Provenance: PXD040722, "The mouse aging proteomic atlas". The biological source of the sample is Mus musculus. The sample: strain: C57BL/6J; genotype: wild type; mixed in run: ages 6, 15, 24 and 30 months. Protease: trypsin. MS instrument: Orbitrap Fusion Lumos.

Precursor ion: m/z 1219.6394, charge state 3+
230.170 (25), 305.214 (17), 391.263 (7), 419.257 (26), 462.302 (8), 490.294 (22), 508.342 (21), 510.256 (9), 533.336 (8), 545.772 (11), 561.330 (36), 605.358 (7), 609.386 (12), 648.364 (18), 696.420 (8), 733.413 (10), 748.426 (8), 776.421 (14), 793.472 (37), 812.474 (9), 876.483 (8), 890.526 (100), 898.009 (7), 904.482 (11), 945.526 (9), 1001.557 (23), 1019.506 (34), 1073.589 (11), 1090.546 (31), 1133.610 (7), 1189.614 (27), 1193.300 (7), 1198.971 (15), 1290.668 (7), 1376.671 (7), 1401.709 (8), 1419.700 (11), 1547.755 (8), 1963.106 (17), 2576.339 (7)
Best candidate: [TMTpro]-NAASQQDAVTEGAM[Oxidation]PAATGK[TMTpro]DQPPSTGK[TMTpro]
Probability correct: 0.99
Mass error: +0.8 ppm
Explained intensity: 82%
Cleavages seen: 20 of 27
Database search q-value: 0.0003
Organism: Mus musculus
Order not fixed by the main ion series: G12-A13, P15-A16, A17-K20, D21-Q22, G27-K28
What each peak is: 890.526 y6, 793.472 y5, 561.330 b3, 1019.506 b7, 1090.546 b8, 1189.614 b9, 419.257 b1, 1001.557 y7-NH3, 490.294 b2, 508.342 y2, 648.364 b4, 305.214 whole tag, 1963.106 y14, 776.421 b5, 609.386 y3, 1419.700 b11, 904.482 b6, 733.413 int. GK[TMTpro]DQ, 462.302 a2, 748.426 a5, 533.336 a3, 876.483 a6, 1547.755 b13, 696.420 y4, 1133.610 y8, 605.358 int. GK[TMTpro]D, 898.009 y12++, 391.263 a1, 1290.668 b10